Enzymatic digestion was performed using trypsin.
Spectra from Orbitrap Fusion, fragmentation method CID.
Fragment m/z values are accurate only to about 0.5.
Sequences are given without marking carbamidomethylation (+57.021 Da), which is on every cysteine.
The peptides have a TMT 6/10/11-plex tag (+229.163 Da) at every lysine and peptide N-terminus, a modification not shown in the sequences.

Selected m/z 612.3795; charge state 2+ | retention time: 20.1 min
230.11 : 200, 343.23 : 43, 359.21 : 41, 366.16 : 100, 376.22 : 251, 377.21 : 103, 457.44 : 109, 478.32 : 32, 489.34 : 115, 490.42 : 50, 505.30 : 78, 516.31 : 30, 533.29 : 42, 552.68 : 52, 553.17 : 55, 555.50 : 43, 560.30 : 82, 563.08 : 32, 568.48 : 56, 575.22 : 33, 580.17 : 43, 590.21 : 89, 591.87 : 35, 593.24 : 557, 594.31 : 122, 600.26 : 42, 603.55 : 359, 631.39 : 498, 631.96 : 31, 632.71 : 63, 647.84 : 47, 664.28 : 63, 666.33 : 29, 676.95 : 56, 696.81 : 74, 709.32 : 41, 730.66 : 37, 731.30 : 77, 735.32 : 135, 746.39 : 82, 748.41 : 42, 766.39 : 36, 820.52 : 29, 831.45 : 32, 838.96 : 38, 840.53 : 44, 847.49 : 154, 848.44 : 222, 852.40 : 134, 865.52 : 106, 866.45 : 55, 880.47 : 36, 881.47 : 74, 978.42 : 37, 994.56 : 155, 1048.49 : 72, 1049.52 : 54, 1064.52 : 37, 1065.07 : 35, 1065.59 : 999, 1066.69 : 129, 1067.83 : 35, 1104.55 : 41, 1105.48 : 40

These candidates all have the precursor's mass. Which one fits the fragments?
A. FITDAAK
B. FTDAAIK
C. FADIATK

Result: B, FTDAAIK.

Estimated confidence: 0.99
Peaks accounted for:
y1-NH3 359.21
y1 376.22
b1 377.21
b2 478.32
y2 489.34
y2 iso1 490.42
y3 560.30
b3-H2O 575.22
b3 593.24
b3 iso1 594.31
p-H2O++ 603.55
y4 631.39
b4 664.28
b5 735.32
y5 746.39
y6 847.49
b6 848.44